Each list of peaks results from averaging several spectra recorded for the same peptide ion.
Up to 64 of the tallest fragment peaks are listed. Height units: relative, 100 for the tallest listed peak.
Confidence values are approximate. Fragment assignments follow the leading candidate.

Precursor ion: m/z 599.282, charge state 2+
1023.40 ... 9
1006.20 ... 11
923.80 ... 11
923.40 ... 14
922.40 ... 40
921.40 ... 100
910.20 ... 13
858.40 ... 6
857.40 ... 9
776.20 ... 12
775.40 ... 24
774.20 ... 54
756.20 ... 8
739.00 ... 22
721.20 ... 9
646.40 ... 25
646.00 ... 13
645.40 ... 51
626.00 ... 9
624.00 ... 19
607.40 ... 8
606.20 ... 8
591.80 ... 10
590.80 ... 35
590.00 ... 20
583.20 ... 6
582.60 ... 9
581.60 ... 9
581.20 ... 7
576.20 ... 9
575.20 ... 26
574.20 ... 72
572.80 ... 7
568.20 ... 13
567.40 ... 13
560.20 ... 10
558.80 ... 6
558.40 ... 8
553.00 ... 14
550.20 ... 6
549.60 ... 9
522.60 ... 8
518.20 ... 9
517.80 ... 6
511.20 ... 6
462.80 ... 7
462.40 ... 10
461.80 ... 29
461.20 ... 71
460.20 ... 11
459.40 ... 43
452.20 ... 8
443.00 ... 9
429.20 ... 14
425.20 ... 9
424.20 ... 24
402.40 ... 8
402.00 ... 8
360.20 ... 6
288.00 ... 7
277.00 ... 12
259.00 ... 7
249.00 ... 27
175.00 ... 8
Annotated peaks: 175.00: y1+ | 249.00: a2+ | 259.00: b2-H2O+ | 277.00: b2+ | 288.00: y2+ | 402.00: y3+ | 424.20: b3+ | 425.20: b3+ M+1 | 452.20: y8-H2O++ | 459.40: y4+ | 460.20: y4+ M+1 | 461.20: y8++ | 517.80: y9++ | 553.00: b4+ | 574.20: y5+ | 575.20: y5+ M+1 | 590.00: precursor-H2O++ | 606.20: b5-H2O+ | 624.00: b5+ | 645.40: y6+ | 721.20: b6-H2O+ | 739.00: b6+ | 756.20: y7-H2O+ | 774.20: y7+ | 910.20: b8+ | 921.40: y8+ | 922.40: y8+ M+1 | 1006.20: b9-NH3+ | 1023.40: b9+
Suggested sequence: YIM[+15.9949]EADGNIR
How sure: 0.99
Mods: oxidation on M3; Intensity explained: 65%

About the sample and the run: Sample origin: Danio rerio. The experiment used CID for fragmentation. Low-resolution MS/MS; allow 0.5 m/z on fragment masses.